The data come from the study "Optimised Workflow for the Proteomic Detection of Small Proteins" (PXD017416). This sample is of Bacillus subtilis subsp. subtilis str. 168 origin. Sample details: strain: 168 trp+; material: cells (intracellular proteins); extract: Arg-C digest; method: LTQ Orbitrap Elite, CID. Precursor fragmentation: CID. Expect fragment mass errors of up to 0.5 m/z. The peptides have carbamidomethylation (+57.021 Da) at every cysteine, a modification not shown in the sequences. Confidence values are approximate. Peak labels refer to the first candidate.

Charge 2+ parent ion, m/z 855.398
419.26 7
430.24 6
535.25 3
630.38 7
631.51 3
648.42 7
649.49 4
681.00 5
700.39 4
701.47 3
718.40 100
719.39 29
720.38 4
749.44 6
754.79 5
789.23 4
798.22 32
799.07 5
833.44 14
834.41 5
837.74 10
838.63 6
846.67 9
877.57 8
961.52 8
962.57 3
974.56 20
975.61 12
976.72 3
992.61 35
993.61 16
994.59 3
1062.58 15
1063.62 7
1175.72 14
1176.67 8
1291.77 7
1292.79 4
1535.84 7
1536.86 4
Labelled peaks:
419.26 → y3
535.25 → b5
630.38 → b6-H2O
648.42 → b6
681.00 → y12++
700.39 → y6-H2O
718.40 → y6
719.39 → y6 isotope
749.44 → b7
798.22 → y14++
833.44 → y7
834.41 → y7 isotope
846.67 → p-H2O++
877.57 → b8
961.52 → y8
962.57 → y8 isotope
974.56 → b9-H2O
992.61 → b9
993.61 → b9 isotope
1062.58 → y9
1063.62 → y9 isotope
1175.72 → y10
1291.77 → b12
1292.79 → b12 isotope
1535.84 → b14
1536.86 → b14 isotope
Peptide call: DSFGKLTKDPSDEDR
ID confidence: 99%
PTMs: none; Calculated mass: 1708.7904 Da; Matched intensity: 83%; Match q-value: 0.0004; Protein match: Flotillin-like protein FloA (floA, P54466); Precursor neutral mass: 1708.781 Da; Order taken from the database: S2-F3, G4-K5, P10-D12, E13-D14